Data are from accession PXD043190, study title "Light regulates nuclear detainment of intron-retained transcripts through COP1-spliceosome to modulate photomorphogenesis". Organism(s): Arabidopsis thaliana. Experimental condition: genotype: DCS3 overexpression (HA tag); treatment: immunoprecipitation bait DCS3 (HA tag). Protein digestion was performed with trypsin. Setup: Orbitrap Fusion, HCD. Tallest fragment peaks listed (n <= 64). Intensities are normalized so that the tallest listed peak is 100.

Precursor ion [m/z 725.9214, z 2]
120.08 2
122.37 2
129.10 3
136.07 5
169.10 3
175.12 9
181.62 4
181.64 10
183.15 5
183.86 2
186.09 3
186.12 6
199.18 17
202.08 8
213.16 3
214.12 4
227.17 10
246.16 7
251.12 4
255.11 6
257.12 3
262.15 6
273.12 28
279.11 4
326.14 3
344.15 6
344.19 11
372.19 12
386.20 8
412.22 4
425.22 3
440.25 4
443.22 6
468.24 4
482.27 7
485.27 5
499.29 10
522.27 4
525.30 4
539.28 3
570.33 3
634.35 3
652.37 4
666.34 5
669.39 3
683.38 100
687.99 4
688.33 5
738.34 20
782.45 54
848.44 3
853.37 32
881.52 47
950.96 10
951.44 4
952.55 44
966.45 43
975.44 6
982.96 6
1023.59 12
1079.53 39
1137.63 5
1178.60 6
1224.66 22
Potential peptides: {"LLSNAAVVPSPNLR": "99%"}
Modified residues: none | Elemental formula: C64H111N19O19 | Theoretical neutral mass: 1449.8304 Da | Mass error: -1.5 ppm | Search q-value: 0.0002 | Neutral mass: 1449.828 Da
Matched peaks: 683.38 is y6; 782.45 is y7; 881.52 is y8; 952.55 is b10; 273.12 is internal SNA; 1224.66 is y12; 199.18 is a2; 1023.59 is y10; 499.29 is b5; 227.17 is b2; 175.12 is y1; 386.20 is internal LSNA; 202.08 is internal SN; 482.27 is b5-NH3; 255.11 is internal SNA-H2O; 344.15 is internal SNAA; 1137.63 is y11; 652.37 is b7-NH3; 412.22 is internal SPNL; 570.33 is b6; 669.39 is b7; 186.09 is internal NA; 257.12 is internal NAA